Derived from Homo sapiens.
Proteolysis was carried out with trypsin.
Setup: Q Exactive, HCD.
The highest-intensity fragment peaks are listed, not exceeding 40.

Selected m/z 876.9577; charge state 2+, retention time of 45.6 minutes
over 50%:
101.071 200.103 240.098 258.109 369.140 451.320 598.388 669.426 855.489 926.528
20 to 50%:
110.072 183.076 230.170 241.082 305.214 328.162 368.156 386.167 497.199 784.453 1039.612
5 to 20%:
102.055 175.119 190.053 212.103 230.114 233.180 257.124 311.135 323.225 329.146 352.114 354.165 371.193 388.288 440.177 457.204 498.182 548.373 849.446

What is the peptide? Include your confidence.
AQQEQELAADAFK[TMTpro]
Reliability: secure
Alternative assignments: none

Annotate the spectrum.
imm. Q (101.071), imm. E (102.055), b2-NH3 (183.076), b2 (200.103), internal-QE-CO (230.114), internal-QE-H2O (240.098), internal-QQ (257.124), internal-QE (258.109), whole tag (305.214), b3-NH3 (311.135), b3 (328.162), internal-AADA (329.146), internal-QQE-H2O (368.156), internal-QEL (371.193), internal-QQE (386.167), b4-NH3 (440.177), y1 (451.320), b4 (457.204), y2 (598.388), y3 (669.426), y4 (784.453), y5 (855.489), y6 (926.528), y7 (1039.612)

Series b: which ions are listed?
b2, b3 and b4.

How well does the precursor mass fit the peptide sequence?
Calculated m/z: 876.9580; error: -0.4 ppm.

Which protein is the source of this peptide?
Glucosidase 2 subunit beta (PRKCSH, P14314), residues 207 to 219.

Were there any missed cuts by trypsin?
Count: 0.